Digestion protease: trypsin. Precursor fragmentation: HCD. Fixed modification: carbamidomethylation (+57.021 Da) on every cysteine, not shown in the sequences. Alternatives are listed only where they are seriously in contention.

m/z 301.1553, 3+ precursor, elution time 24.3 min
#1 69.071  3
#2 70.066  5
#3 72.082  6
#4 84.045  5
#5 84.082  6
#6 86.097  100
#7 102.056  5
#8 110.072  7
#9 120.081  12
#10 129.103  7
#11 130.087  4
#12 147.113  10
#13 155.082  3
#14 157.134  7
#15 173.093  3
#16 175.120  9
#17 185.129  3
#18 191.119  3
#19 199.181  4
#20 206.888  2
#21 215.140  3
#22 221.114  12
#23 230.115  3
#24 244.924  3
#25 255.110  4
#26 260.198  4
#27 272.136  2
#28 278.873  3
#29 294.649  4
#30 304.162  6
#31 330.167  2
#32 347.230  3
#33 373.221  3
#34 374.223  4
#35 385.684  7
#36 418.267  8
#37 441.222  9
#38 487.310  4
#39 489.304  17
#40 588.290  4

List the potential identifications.
#1 LEAFHER - 99%

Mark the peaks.
84.045 = Imm-E-H2O, 86.097 = Imm-L/I, 102.056 = Imm-E, 110.072 = Imm-H, 120.081 = Imm-F, 175.120 = y1, 215.140 = a2, 221.114 = y3^2+, 294.649 = y4^2+, 304.162 = y2, 330.167 = y5^2+, 385.684 = y6-H2O^2+, 441.222 = y3, 588.290 = y4

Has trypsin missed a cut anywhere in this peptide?
None present.